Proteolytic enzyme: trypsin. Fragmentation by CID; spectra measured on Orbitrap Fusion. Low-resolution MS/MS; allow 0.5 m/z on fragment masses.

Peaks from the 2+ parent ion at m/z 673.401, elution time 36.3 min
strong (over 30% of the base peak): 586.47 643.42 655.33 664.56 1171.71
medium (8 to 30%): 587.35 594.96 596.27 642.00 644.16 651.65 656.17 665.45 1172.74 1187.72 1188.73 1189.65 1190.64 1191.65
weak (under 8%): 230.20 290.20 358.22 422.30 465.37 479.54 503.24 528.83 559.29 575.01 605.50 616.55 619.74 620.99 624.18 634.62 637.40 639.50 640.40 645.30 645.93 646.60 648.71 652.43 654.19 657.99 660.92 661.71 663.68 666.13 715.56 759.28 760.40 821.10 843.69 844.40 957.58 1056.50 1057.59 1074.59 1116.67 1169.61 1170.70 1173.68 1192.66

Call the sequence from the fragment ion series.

The precursor ion (m/z 673.401, charge 2+) has a neutral mass of 1344.787 Da.

y ladder from the C-terminus, baseline water + proton = 19.018:
y2 290.20: +271.18 = a gap that may be D + R (this step gives no order)
y4 503.24: +213.04 = a gap that may be G + R, or N + V (this step gives no order)
y6 759.28: +256.04 = a gap consistent with Q + Q
Mass difference, last y ion to MH+: 586.51 = K(+229.16) with the terminal +229.16

For the b series, read from the N-terminus and start from a proton (1.007):
b2 715.56: +714.55 = a gap that may be K(+229.16) + Q, after taking off the terminal +229.16 (this step gives no order)
b3 843.69: +128.13 = Q
b4 957.58: +113.89 = N
b6 1171.71: +214.13 = a gap that may be D + V, or L/I + T (this step gives no order)
From the end of the b ladder to the whole peptide (MH+, less water): 156.07 = R

From b 715.56, y 759.28 and the neutral mass: 128.04 = Q
From b 957.58, y 290.20 and the neutral mass: 99.02 = V
From b 1171.71, y 290.20 and the neutral mass: 115.11 = D

Spectrum assigned to (+229.16)-K(+229.16)QQNVDR (calc. 1344.788 Da).

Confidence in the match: good
Peak identities:
m/z 290.20: y2
m/z 503.24: y4
m/z 759.28: y6
m/z 715.56: b2
m/z 843.69: b3
m/z 957.58: b4
m/z 1171.71: b6
m/z 586.47: b6++
m/z 559.29: a1
m/z 664.56: precursor-H2O++
m/z 1172.74: b6 isotope